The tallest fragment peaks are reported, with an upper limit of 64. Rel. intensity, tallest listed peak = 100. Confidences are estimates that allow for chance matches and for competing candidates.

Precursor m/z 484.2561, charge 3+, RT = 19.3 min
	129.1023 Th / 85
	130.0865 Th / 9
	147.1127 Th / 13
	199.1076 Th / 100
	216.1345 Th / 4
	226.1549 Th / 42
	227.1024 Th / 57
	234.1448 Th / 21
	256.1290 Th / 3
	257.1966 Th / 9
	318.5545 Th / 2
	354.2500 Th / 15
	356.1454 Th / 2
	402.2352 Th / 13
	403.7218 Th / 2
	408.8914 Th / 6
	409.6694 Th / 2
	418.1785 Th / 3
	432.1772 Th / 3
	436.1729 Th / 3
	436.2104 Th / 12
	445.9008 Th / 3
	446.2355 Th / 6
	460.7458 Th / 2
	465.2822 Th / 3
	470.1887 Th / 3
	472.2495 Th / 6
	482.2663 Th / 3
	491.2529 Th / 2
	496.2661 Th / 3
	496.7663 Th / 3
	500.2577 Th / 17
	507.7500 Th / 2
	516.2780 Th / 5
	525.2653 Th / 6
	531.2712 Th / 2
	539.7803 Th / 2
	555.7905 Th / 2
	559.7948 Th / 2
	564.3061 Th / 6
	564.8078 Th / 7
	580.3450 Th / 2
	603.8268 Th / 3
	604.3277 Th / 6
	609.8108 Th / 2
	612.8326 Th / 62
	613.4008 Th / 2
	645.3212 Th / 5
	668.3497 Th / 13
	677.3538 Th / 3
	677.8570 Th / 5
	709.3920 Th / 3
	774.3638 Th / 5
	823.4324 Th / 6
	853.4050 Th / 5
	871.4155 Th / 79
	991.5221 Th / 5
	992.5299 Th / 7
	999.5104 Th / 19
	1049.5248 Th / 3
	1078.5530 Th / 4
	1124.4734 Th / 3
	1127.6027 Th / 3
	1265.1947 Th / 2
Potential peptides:
1. PEPKKPEENPASK, probability 99%
Molecular formula: C63H103N17O22
Theoretical neutral mass: 1449.7464 Da
Bond coverage: 11 of 12
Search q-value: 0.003
Protein's organism: Homo sapiens
Observed mass: 1449.746 Da
Termini: one end was not made by the enzyme
Fragment ions: 147.1127 y_1 +K | 234.1448 y_2 +S | 402.2352 y_4 +PA | 516.2780 y_5 +N | 645.3212 y_6 +E | 774.3638 y_7 +E | 871.4155 y_8 +P | 436.2104 y_8 2+ | 999.5104 y_9 +K | 500.2577 y_9 2+ | 1127.6027 y_10 +K | 564.3061 y_10 2+ | 612.8326 y_11 2+ +P | 408.8914 y_11 3+ | 677.3538 y_12 2+ +E | 227.1024 b_2 +PE | 580.3450 b_5 +PKK | 403.7218 b_7 2+ +PE | 1049.5248 b_9 +EN | 525.2653 b_9 2+ | 129.1023 y_1-H2O | 130.0865 y_1-NH3 | 216.1345 y_2-H2O | 853.4050 y_8-H2O | 491.2529 y_9-H2O 2+ | 555.7905 y_10-NH3 2+ | 603.8268 y_11-H2O 2+ | 668.3497 y_12-H2O 2+ | 199.1076 a_2 | 226.1549 int(PK) | 256.1290 int(PAS) | 257.1966 int(KK) | 354.2500 int(PKK) | 356.1454 int(PEE) | 470.1887 int(PEEN) | 709.3920 int(PKKPEE) | 564.8078 y_10 2+ isotope

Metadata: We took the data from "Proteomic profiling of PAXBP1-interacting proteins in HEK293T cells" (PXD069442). The sample derives from Homo sapiens. The study maps the protein interaction network of the spliceosome assembly factor PAXBP1 in HEK293T cells to understand how it mediates spliceosome assembly and alternative splicing. Sample conditions: strain: HEK293T; material: cells; extract: in-gel tryptic digest of gel slices. The digest was prepared with trypsin. MS instrument: Orbitrap Fusion | fragmentation: HCD.